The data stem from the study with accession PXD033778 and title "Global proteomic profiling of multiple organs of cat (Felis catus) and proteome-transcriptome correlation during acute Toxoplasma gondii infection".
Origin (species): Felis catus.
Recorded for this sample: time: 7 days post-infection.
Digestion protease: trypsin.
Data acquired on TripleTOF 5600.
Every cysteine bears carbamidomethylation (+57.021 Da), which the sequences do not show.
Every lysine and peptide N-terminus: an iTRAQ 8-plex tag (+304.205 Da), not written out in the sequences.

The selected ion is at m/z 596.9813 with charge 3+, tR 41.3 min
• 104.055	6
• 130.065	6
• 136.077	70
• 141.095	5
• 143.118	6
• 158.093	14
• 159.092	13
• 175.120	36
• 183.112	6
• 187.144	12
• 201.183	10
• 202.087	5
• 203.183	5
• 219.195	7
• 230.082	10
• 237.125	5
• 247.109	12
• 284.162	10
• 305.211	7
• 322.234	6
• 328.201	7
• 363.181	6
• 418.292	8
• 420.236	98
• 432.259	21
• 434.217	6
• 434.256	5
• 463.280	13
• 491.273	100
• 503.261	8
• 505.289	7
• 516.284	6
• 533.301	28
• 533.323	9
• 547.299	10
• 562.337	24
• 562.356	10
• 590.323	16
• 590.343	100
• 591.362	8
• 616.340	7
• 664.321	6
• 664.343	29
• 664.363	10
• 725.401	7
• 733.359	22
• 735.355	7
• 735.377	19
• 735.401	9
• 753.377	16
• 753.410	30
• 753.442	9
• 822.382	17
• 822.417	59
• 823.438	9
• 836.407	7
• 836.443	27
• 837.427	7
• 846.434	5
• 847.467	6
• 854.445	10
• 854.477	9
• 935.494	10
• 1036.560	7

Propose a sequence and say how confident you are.
DAVYTLSAMTSGIR
Confidence: 99%

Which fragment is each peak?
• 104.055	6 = imm(M)
• 130.065	6 = ?
• 136.077	70 = imm(Y)
• 141.095	5 = ?
• 143.118	6 = ?
• 158.093	14 = y1-NH3
• 159.092	13 = ?
• 175.120	36 = y1
• 183.112	6 = ?
• 187.144	12 = ?
• 201.183	10 = ?
• 202.087	5 = ?
• 203.183	5 = ?
• 219.195	7 = ?
• 230.082	10 = ?
• 237.125	5 = ?
• 247.109	12 = ?
• 284.162	10 = ?
• 305.211	7 = tag ion
• 322.234	6 = ?
• 328.201	7 = y3-NH3
• 363.181	6 = ?
• 418.292	8 = ?
• 420.236	98 = b1
• 432.259	21 = y4
• 434.217	6 = ?
• 434.256	5 = ?
• 463.280	13 = a2
• 491.273	100 = b2
• 503.261	8 = ?
• 505.289	7 = ?
• 516.284	6 = y5-NH3
• 533.301	28 = y5
• 533.323	9 = ?
• 547.299	10 = ?
• 562.337	24 = ?
• 562.356	10 = a3
• 590.323	16 = ?
• 590.343	100 = b3
• 591.362	8 = ?
• 616.340	7 = ?
• 664.321	6 = ?
• 664.343	29 = y6
• 664.363	10 = ?
• 725.401	7 = ?
• 733.359	22 = ?
• 735.355	7 = ?
• 735.377	19 = y7
• 735.401	9 = b4-H2O
• 753.377	16 = ?
• 753.410	30 = b4
• 753.442	9 = ?
• 822.382	17 = ?
• 822.417	59 = y8
• 823.438	9 = ?
• 836.407	7 = ?
• 836.443	27 = b5-H2O
• 837.427	7 = ?
• 846.434	5 = ?
• 847.467	6 = ?
• 854.445	10 = b5
• 854.477	9 = ?
• 935.494	10 = y9
• 1036.560	7 = y10

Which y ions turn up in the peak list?
y1, y4, y5, y6, y7, y8, y9 and y10.